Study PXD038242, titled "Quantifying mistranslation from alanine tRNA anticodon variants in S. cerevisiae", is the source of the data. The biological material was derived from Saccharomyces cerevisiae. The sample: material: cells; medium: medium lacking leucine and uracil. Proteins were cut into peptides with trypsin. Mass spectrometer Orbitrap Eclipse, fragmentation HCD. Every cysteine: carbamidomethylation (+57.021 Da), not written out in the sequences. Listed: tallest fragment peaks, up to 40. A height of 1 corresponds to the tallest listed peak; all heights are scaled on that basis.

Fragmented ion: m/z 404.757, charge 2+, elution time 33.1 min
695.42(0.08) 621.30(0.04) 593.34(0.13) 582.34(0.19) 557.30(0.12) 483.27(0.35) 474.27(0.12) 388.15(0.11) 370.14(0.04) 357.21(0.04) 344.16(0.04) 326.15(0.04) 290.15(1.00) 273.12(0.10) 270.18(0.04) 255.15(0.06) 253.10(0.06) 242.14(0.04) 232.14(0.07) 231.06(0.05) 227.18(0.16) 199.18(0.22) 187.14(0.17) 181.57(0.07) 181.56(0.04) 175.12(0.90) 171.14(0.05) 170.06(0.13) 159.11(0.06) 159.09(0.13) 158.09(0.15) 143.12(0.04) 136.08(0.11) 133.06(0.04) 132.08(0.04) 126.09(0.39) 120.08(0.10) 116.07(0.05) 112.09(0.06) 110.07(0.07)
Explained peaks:
- 175.12: y1 +R
- 483.27: y4 +PNP
- 242.14: y4^2+
- 582.34: y5 +V
- 695.42: y6 +L
- 227.18: b2 +IL
- 158.09: y1-NH3
- 255.15: y2-NH3
- 199.18: a2
- 112.09: imm. R-NH3
Candidate peptides:
* ILVPNPR	fairly high, 95%
Modified residues: none
Chemical formula: C37H65N11O9
Explained intensity: 39%
Bonds covered: 4 of 6
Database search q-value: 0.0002
Protein match: Serine/threonine-protein kinase KIN4 (KIN4, Q01919)
Position in protein: 293-299
Species: Saccharomyces cerevisiae
Neutral mass: 807.499 Da
Residues the ladder does not order: P4-P6